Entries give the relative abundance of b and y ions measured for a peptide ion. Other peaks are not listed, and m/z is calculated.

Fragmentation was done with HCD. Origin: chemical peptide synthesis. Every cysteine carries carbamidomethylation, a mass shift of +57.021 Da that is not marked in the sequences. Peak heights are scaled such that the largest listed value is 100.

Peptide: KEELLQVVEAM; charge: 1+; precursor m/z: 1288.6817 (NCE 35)
258.145: 45% = b2 / 387.187: 56% = b3 / 500.271: 83% = b4 / 613.356: 100% = b5 / 741.414: 83% = b6 / 840.483: 82% = b7 / 939.551: 42% = b8 / 1068.594: 9% = b9

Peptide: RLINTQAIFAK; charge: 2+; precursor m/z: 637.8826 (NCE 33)
147.113: 44% = y1 / 218.150: 52% = y2 / 270.192: 1% = b2 / 299.687: 6% = b5 2+ / 363.716: 25% = b6 2+ / 365.218: 51% = y3 / 383.277: 4% = b3 / 399.235: 46% = b7 2+
455.777: 7% = b8 2+ / 478.302: 8% = y4 / 497.319: 7% = b4 / 529.311: 2% = b9 2+ / 549.340: 5% = y5 / 598.367: 6% = b5 / 726.426: 25% = b6 / 778.446: 2% = y7
797.463: 100% = b7 / 892.489: 3% = y8 / 910.547: 86% = b8 / 1005.573: 1% = y9 / 1057.615: 36% = b9 / 1118.657: 1% = y10 / 1128.652: 25% = b10

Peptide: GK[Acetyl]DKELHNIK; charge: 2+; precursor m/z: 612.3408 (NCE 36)
147.113: 25% = y1 / 228.134: 38% = b2 / 260.197: 14% = y2 / 343.161: 16% = b3 / 374.240: 25% = y3 / 425.725: 52% = b7 2+ / 441.264: 3% = y7 2+ / 471.256: 3% = b4
482.746: 100% = b8 2+ / 498.777: 1% = y8 2+ / 511.299: 20% = y4 / 539.288: 8% = b9 2+ / 583.830: 3% = y9 2+ / 600.299: 18% = b5 / 624.383: 12% = y5 / 713.383: 30% = b6
753.425: 14% = y6 / 850.442: 32% = b7 / 881.520: 10% = y7 / 964.485: 12% = b8 / 996.547: 23% = y8 / 1077.569: 5% = b9

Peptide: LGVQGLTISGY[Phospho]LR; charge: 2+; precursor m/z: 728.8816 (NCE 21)
175.119: 7% = y1 / 270.181: 9% = b3 / 288.203: 9% = y2 / 398.240: 41% = b4 / 455.261: 15% = b5 / 531.233: 3% = y3 / 568.345: 51% = b6 / 588.254: 43% = y4
594.295: 70% = y10 2+ / 643.829: 25% = y11 2+ / 669.393: 24% = b7 / 672.340: 7% = y12 2+ / 675.286: 100% = y5 / 782.477: 28% = b8 / 788.370: 48% = y6 / 869.509: 15% = b9
889.418: 100% = y7 / 1002.502: 20% = y8 / 1059.523: 72% = y9 / 1169.560: 4% = b11 / 1187.582: 3% = y10

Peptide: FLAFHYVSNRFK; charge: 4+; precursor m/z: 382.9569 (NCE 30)
147.113: 8% = y1 / 261.160: 10% = b2 / 294.181: 2% = y2 / 326.182: 7% = y5 2+ / 332.197: 3% = b3 / 350.854: 50% = y8 3+ / 375.716: 10% = y6 2+ / 399.877: 20% = y9 3+
423.556: 17% = y10 3+ / 450.282: 5% = y3 / 457.248: 29% = y7 2+ / 461.251: 5% = y11 3+ / 525.778: 100% = y8 2+ / 564.325: 12% = y4 / 599.312: 28% = y9 2+ / 634.830: 39% = y10 2+
651.357: 85% = y5 / 750.426: 61% = y6 / 913.489: 83% = y7 / 1050.548: 6% = y8

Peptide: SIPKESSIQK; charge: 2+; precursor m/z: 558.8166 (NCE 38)
147.113: 29% = y1 / 201.123: 19% = b2 / 275.171: 23% = y2 / 388.255: 9% = y3 / 410.232: 26% = y7 2+ / 458.759: 100% = y8 2+ / 475.287: 13% = y4 / 515.301: 1% = y9 2+
562.320: 36% = y5 / 642.346: 46% = b6 / 691.362: 85% = y6 / 729.378: 4% = b7 / 819.457: 52% = y7 / 916.510: 69% = y8

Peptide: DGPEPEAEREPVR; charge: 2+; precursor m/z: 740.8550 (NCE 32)
175.119: 10% = y1 / 270.108: 2% = b3 / 371.240: 9% = y3 / 399.151: 2% = b4 / 428.735: 3% = y7 2+ / 500.283: 2% = y4 / 541.783: 22% = y9 2+ / 654.831: 2% = y11 2+
656.384: 2% = y5 / 683.341: 100% = y12 2+ / 1110.470: 2% = b10 / 1306.591: 1% = b12

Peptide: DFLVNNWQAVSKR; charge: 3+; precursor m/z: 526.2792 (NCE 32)
159.090: 14% = immonium W / 175.119: 16% = y1 / 263.103: 88% = b2 / 280.679: 3% = y5 2+ / 303.214: 6% = y2 / 376.187: 27% = b3 / 390.246: 30% = y3 / 437.748: 10% = y7 2+
489.314: 23% = y4 / 494.770: 23% = y8 2+ / 551.791: 96% = y9 2+ / 560.352: 58% = y5 / 601.325: 100% = y10 2+ / 657.867: 79% = y11 2+ / 688.410: 63% = y6 / 874.489: 38% = y7
988.532: 21% = y8 / 1102.575: 23% = y9

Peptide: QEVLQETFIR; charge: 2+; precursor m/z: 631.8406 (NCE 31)
175.119: 35% = y1 / 258.108: 34% = b2 / 288.203: 8% = y2 / 357.177: 23% = b3 / 397.214: 3% = y6 2+ / 435.271: 13% = y3 / 453.756: 3% = y7 2+ / 470.261: 4% = b4
536.319: 35% = y4 / 665.362: 72% = y5 / 793.420: 100% = y6 / 906.504: 91% = y7 / 1005.573: 72% = y8 / 1088.562: 13% = b9 / 1134.615: 9% = y9

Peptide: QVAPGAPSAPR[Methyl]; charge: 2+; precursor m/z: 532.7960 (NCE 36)
189.135: 4% = y1 / 228.134: 26% = b2 / 271.158: 10% = y5 2+ / 286.187: 5% = y2 / 299.171: 16% = b3 / 306.677: 2% = y6 2+ / 357.224: 2% = y3 / 383.714: 18% = y8 2+
419.233: 1% = y9 2+ / 444.257: 5% = y4 / 453.246: 2% = b5 / 524.283: 5% = b6 / 541.309: 63% = y5 / 612.346: 8% = y6 / 669.368: 28% = y7 / 766.421: 100% = y8
837.458: 46% = y9 / 936.526: 2% = y10